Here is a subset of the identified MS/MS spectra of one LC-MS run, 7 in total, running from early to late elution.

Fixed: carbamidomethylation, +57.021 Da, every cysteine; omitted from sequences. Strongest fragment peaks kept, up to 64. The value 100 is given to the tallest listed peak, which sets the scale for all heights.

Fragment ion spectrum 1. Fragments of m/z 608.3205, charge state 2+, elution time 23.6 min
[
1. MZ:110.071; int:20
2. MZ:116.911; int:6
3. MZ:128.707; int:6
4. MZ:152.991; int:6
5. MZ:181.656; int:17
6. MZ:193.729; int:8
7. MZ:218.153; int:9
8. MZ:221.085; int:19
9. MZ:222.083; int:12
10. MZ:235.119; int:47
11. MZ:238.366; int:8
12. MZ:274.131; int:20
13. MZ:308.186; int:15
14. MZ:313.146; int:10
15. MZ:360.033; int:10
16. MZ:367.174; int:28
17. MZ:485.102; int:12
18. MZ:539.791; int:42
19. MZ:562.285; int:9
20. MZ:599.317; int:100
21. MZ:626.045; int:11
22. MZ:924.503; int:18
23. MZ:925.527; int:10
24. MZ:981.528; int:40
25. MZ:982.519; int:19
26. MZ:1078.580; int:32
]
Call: HPGGASVQVHAR (probable, 90%)
Mods: none
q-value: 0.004
Stretches of unproven order: G4-R12
Peaks accounted for: {"110.071": "immonium H", "235.119": "b_2", "274.131": "b_3-H2O", "539.791": "y_11 2+", "599.317": "parent-H2O 2+", "924.503": "y_9", "981.528": "y_10", "1078.580": "y_11"}

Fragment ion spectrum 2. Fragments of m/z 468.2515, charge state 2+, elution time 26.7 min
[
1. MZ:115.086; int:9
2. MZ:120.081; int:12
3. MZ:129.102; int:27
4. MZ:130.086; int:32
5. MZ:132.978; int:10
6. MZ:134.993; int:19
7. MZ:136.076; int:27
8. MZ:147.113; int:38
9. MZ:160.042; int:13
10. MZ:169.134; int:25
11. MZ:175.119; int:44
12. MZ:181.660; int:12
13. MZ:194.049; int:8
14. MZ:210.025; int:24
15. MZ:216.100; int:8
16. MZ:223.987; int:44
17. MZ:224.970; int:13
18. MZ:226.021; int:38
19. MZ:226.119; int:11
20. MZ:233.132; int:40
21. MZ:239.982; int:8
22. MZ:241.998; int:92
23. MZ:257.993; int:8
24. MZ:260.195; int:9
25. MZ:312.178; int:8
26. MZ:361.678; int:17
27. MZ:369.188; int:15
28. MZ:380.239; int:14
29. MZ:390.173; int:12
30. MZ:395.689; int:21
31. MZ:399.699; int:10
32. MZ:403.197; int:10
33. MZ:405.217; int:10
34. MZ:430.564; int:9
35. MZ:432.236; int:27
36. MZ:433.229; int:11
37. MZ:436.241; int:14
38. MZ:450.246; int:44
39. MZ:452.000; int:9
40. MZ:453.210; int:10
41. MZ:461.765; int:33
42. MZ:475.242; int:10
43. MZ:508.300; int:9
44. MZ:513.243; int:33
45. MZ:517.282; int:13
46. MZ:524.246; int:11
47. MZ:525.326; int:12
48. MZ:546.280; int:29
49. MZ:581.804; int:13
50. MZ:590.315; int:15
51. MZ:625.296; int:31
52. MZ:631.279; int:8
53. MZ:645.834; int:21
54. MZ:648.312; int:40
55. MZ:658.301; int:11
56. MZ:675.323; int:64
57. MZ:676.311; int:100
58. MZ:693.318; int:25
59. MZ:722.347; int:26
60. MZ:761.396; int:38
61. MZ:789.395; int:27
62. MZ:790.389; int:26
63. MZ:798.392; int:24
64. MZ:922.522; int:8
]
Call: RPDGSYIK (secure, 98%)
Mods: none
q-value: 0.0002
Stretches of unproven order: R1-D3, G4-S5
Peaks accounted for: {"129.102": "y_1-H2O", "130.086": "y_1-NH3", "136.076": "immonium Y", "147.113": "y_1", "260.195": "y_2", "369.188": "b_3", "513.243": "b_5", "648.312": "a_6", "658.301": "b_6-H2O", "676.311": "b_6", "761.396": "y_7-H2O", "789.395": "b_7"}
Probable co-eluting peptide: M[Oxidation]IEAYHR, charge 2, m/z 468.22; its peaks: y_1 175.119, y_2 312.178, b_3 390.173, y_3 475.242, y_4 546.280, y_5 675.323

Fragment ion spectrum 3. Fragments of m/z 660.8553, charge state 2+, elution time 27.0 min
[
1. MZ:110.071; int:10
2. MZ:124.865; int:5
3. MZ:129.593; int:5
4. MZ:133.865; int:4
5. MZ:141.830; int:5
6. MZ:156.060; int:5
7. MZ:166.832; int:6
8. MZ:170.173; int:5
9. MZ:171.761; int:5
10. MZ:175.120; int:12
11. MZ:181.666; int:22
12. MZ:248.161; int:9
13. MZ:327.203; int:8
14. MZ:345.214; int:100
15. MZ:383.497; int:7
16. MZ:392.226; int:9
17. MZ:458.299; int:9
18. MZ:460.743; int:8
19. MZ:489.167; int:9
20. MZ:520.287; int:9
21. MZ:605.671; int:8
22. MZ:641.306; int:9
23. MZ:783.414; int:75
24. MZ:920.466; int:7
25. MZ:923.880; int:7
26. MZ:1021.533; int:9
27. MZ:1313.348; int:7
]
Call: SLVTHPATTTHR (probable, 90%)
Mods: none
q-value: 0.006
Stretches of unproven order: S1-V3, P6-H11
Peaks accounted for: {"110.071": "immonium H", "175.120": "y_1", "460.743": "y_8 2+", "520.287": "b_5-H2O", "783.414": "y_7", "920.466": "y_8", "1021.533": "y_9"}

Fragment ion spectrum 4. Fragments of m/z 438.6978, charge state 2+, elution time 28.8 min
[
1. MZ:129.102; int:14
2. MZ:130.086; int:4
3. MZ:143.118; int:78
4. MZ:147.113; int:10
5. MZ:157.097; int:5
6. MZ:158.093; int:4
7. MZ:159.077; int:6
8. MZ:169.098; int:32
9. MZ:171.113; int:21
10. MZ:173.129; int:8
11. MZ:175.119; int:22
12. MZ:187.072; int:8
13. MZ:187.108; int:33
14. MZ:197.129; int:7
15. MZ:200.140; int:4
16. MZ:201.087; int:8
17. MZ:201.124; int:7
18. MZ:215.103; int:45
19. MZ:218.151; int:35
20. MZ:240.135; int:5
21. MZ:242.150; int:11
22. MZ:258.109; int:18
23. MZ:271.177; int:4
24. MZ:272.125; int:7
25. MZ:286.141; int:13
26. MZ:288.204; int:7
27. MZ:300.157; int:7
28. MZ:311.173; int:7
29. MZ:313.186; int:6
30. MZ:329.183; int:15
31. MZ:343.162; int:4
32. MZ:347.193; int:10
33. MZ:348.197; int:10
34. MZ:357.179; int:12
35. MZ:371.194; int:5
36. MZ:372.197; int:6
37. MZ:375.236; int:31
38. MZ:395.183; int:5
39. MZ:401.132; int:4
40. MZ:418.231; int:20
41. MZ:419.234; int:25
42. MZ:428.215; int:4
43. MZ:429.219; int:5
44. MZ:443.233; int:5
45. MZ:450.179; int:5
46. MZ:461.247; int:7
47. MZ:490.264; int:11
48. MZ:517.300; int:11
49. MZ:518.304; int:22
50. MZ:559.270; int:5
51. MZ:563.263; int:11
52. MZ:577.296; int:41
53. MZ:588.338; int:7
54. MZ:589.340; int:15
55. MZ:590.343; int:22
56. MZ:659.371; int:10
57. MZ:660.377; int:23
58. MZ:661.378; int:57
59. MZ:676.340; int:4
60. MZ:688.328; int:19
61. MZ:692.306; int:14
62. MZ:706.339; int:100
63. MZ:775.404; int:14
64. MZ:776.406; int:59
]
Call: SPELCDR (probable, 90%)
Mods: only the fixed ones
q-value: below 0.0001
Stretches of unproven order: C5-D6
Peaks accounted for: {"157.097": "a_2", "158.093": "y_1-NH3", "175.119": "y_1", "286.141": "a_3", "395.183": "y_6 2+", "450.179": "y_3", "563.263": "y_4", "692.306": "y_5"}
Probable co-eluting peptide: VDAAVAEAK, charge 2, m/z 437.24; its peaks: y_1 147.113, b_2 215.103, y_2 218.151, y_3 347.193, b_4 357.179, y_4 418.231, y_5 517.300, y_6 588.338, y_7 659.371

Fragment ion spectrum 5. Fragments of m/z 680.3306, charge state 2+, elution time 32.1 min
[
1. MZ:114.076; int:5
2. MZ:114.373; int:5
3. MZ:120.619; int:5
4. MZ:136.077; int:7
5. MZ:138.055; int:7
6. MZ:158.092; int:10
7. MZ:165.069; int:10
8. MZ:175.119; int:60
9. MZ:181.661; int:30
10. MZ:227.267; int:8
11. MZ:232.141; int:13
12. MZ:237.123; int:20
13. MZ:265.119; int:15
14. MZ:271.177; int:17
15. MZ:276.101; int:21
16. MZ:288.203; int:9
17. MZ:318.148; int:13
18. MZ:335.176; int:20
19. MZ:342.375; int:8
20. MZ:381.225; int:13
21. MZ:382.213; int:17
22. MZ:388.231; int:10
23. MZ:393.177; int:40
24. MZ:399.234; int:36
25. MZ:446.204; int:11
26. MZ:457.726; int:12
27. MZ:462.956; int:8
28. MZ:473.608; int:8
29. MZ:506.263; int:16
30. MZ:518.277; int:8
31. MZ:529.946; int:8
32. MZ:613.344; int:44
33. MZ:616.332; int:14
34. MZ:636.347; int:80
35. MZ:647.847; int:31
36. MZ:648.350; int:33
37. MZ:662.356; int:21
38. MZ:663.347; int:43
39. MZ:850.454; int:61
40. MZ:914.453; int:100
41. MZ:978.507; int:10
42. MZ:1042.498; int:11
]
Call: VAM[Oxidation]QPGM[Oxidation]PQGVGR (secure, 99%)
Mods: oxidation on M3 and oxidation on M7
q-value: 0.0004
Stretches of unproven order: V1-M3, P5-M7, P8-Q9, G10-V11
Peaks accounted for: {"158.092": "y_1-NH3", "175.119": "y_1", "232.141": "y_2", "318.148": "b_3", "388.231": "y_4", "446.204": "b_4", "457.726": "y_9 2+", "613.344": "y_6", "850.454": "y_9-CH4SO", "914.453": "y_9", "978.507": "y_10-CH4SO", "1042.498": "y_10"}

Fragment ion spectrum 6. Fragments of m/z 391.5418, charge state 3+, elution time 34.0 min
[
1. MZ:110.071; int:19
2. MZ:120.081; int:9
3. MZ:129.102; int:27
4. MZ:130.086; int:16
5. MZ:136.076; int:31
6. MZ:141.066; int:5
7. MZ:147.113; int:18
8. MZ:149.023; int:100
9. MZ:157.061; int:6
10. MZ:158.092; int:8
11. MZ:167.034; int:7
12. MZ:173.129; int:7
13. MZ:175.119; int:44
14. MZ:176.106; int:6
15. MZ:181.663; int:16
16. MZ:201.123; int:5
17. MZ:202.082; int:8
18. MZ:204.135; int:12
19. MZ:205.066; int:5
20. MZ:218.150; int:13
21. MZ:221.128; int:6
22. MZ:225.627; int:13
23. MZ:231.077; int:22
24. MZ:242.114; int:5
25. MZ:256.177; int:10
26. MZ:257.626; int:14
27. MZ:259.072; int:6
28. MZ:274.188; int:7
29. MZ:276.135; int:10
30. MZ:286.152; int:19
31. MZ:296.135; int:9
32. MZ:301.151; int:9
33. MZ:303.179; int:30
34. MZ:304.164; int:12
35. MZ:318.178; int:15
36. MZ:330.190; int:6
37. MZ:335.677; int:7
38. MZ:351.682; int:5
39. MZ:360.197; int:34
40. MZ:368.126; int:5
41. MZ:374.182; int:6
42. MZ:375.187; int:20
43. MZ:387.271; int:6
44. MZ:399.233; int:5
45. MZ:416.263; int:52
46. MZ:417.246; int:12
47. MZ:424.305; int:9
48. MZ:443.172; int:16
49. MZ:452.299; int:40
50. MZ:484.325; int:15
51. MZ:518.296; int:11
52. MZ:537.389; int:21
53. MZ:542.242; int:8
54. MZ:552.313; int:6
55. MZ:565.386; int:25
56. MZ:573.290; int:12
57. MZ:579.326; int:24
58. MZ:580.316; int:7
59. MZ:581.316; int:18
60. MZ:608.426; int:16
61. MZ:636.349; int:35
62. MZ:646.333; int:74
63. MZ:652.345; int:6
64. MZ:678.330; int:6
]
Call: SAHM[Oxidation]VLTVNGK (probable, 90%)
Mods: oxidation on M4
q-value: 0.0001
Stretches of unproven order: S1-H3
Peaks accounted for: {"110.071": "immonium H", "129.102": "y_1-H2O", "130.086": "y_1-NH3", "141.066": "b_2-H2O", "147.113": "y_1", "204.135": "y_2", "296.135": "b_3", "301.151": "y_3-NH3", "318.178": "y_3", "399.233": "y_4-H2O", "417.246": "y_4", "443.172": "b_4", "518.296": "y_5", "542.242": "b_5"}

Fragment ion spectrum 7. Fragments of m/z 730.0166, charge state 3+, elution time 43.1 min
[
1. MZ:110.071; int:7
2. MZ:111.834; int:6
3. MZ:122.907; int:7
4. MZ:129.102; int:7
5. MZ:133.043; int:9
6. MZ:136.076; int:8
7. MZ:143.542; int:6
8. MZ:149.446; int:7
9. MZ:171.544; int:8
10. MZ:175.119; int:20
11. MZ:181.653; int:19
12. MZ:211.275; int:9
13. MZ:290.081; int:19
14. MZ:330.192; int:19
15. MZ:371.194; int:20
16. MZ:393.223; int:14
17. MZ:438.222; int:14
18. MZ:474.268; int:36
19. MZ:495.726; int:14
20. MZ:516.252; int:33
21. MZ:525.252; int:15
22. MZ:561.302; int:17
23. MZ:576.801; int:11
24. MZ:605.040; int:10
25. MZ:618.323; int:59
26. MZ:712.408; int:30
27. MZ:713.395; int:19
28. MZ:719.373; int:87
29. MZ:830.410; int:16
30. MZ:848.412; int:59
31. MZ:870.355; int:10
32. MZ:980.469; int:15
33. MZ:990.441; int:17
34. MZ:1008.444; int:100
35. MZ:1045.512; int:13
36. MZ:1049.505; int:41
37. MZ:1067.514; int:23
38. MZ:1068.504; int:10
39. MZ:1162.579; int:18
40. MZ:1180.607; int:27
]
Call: LAAHPASGSTSSLCETGSPTTR (probable, 90%)
Mods: only the fixed ones
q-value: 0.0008
Stretches of unproven order: L1-H4, P5-S12, P19-T21
Peaks accounted for: {"110.071": "immonium H", "133.043": "immonium C(cam)", "175.119": "y_1", "290.081": "int CE", "393.223": "b_4", "438.222": "b_10-H2O 2+", "474.268": "y_4", "525.252": "b_12-H2O 2+", "561.302": "y_5", "618.323": "y_6", "719.373": "y_7", "830.410": "y_8-H2O", "848.412": "y_8", "990.441": "y_9-H2O", "1008.444": "y_9", "1049.505": "b_12-H2O", "1067.514": "b_12", "1162.579": "b_13-H2O", "1180.607": "b_13"}

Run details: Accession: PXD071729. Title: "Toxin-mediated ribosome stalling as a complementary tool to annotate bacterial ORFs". The sample material stems from Mycobacterium tuberculosis H37Rv. Cleaved with trypsin. Instrument | Orbitrap Eclipse.